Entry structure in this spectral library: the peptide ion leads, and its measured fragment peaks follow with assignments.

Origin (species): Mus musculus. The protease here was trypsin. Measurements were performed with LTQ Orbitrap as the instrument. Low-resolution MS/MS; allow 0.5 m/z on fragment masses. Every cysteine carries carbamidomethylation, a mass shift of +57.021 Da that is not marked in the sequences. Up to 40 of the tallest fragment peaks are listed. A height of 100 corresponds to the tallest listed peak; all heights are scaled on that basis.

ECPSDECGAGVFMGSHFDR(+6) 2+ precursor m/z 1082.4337
```
443.33;7 "y3"
580.29;9 "y4"
667.52;6 "y5"
717.34;5
723.79;6 "y13^2"
724.45;32 "y6"
725.42;6 "y6 iso1"
779.67;15 "y14-18^2"
787.97;7
788.62;51 "y14^2"
845.73;5 "y15^2"
855.48;22 "y7"
856.47;6 "y7 iso1"
929.15;9 "y17-18^2"
938.15;100 "y17^2"
988.30;7 "b9-18"
1002.51;55 "y8"
1003.60;19 "y8 iso1"
1017.90;12 "y18^2"
1018.53;8
1039.58;7
1055.69;10
1064.41;42
1065.09;63
1072.91;13
1073.61;99 "precursor-18^2"
1101.66;7 "y9"
1144.22;10
1158.63;26 "y10"
1159.67;12 "y10 iso1"
1162.48;5 "b11"
1229.49;7 "y11"
1286.65;14 "y12"
1287.73;7 "y12 iso1"
1446.67;14 "y13"
1447.62;12 "y13 iso1"
1575.61;19 "y14"
1576.76;8 "y14 iso1"
1965.72;10 "b18-18"
1966.68;13 "b18-18 iso1"
```
P(correct): 0.99

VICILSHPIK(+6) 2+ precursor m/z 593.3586
```
185.24;7 "a2"
213.20;8 "b2"
246.26;8
294.33;9 "y5^2"
345.22;8
363.40;26 "y3"
373.29;19 "b3"
476.37;8
478.65;11
486.06;11
487.27;100 "y8^2"
488.06;50
500.42;17 "y4"
519.46;8
520.78;29
521.56;39
543.99;25 "y9^2"
548.29;15
549.44;12
550.58;7
556.91;83
557.52;57
558.13;16
563.20;9
569.30;19 "y5-18"
570.67;8
571.49;7
574.65;25
575.58;57
584.25;69 "precursor-18^2"
585.09;13
700.36;48 "y6"
701.47;8 "y6 iso1"
805.50;10 "b7-18"
813.65;31 "y7"
823.50;18 "b7"
973.52;72 "y8"
974.64;34 "y8 iso1"
975.53;8
1033.52;12 "b9"
```
P(correct): 0.99

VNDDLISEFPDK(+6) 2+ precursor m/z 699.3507
```
365.24;29 "y3"
511.58;12
512.33;35 "y4"
513.37;10 "y4 iso1"
539.14;13 "b5-18"
557.17;15 "b5"
583.28;100
584.35;14
598.63;11
638.24;12
641.17;19 "y5"
641.95;10
644.53;12
653.16;10 "b6-17"
656.41;13
665.30;11
670.27;20 "b6"
677.51;20
681.19;51
682.16;52
689.63;21
690.40;25 "precursor-18^2"
727.62;14
728.25;71 "y6"
729.30;18 "y6 iso1"
796.26;30
814.32;49
815.28;16
841.29;46 "y7"
842.47;14 "y7 iso1"
849.87;11
885.55;11
898.72;12
955.42;36
956.45;13
1016.32;11 "b9-17"
1033.34;17 "b9"
1068.45;14
1153.37;12
1184.43;21 "y10"
```
P(correct): 0.99

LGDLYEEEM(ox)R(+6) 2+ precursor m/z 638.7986
```
277.07;3
286.21;11 "b3"
328.23;7 "y2"
371.20;17 "a4"
399.10;6 "b4"
403.08;3
430.80;3
439.57;3 "y6^2"
449.16;5
457.18;13 "y3"
516.13;3
524.70;3
534.18;6 "a5"
544.38;5
553.62;4 "y8^2"
561.58;3
562.26;20 "b5"
563.42;3 "b5 iso1"
586.16;37 "y4"
606.85;24
620.50;12
621.29;7
629.65;35 "precursor-18^2"
630.27;3
651.28;5
673.20;4 "b6-18"
691.19;8 "b6"
697.29;14 "y5-18"
714.45;8
715.17;72 "y5"
716.26;4 "y5 iso1"
814.28;5
820.09;5 "b7"
878.17;100 "y6"
879.30;7 "y6 iso1"
949.21;4 "b8"
991.29;16 "y7"
1096.02;3
1106.46;7 "y8"
1163.12;4
```
P(correct): 0.99